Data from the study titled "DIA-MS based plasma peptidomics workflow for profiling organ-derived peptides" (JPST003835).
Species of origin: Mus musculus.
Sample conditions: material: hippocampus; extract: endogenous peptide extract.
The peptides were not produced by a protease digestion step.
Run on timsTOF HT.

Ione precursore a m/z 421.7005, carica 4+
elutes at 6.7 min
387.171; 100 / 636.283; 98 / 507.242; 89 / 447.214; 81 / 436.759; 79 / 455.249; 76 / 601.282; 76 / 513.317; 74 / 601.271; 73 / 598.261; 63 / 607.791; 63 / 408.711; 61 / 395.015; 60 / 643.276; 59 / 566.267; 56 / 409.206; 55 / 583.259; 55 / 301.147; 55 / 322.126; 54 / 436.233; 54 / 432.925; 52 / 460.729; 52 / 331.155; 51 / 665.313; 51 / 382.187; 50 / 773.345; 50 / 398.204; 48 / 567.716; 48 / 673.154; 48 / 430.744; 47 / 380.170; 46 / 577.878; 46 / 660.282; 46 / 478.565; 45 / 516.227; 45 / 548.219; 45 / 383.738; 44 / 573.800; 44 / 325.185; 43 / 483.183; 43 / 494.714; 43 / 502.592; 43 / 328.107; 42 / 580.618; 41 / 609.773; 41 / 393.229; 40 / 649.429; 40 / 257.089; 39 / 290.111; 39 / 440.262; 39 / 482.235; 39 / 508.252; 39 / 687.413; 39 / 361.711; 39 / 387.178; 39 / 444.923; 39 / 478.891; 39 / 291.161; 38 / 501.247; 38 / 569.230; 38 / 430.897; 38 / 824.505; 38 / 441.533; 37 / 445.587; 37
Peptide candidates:
  TMLHVNSQHESEGSK: 90%
Modifications: none | Elemental formula: C68H110N22O26S | Backbone bonds with an ion: 6 of 14 | Taxon: Mus musculus | Observed mass: 1682.773 Da | Residues whose order the peaks leave open: T1-H4, V5-N6, S7-Q8, S11-E12, G13-K15
Assigned peaks: y3 (291.161) | y7 2+ (387.178) | b8-H2O 2+ (447.214) | y9 2+ (494.714) | y5 (507.242) | y11 2+ (601.271) | y6 (636.283) | y7 (773.345)